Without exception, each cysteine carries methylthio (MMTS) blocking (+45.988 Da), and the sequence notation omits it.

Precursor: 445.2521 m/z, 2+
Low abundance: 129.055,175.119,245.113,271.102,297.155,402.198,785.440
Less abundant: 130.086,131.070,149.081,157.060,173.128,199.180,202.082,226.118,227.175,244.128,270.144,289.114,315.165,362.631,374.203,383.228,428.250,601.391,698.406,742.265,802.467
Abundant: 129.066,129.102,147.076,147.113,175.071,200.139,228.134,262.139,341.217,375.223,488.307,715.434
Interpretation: SSNILLDK
Certainty: toss-up, 50%
Alternatives: SSNILIDK (toss-up, 50%)
The sequence fits with Ile and with Leu.
Measured neutral mass: 888.490 Da
Peak identities (first sequence): y1-H2O at 129.102 | y1-NH3 at 130.086 | a2 at 147.076 | y1 at 147.113 | b2-H2O at 157.060 | b2 at 175.071 | int IL-CO at 199.180 | int NI-CO at 200.139 | int SN at 202.082 | int IL at 227.175 | int NI at 228.134 | y2-H2O at 244.128 | y2-NH3 at 245.113 | y2 at 262.139 | b3-H2O at 271.102 | b3 at 289.114 | int SNI-H2O at 297.155 | int SNI at 315.165 | int NIL at 341.217 | a4 at 374.203 | y3 at 375.223 | b4 at 402.198 | int SNIL at 428.250 | y4 at 488.307 | y5 at 601.391 | y6-NH3 at 698.406 | y6 at 715.434 | y7-NH3 at 785.440 | y7 at 802.467

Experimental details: The sample was obtained from Marchantia polymorpha. Proteolytic enzyme: trypsin. Data were collected with HCD fragmentation on Orbitrap Exploris 480.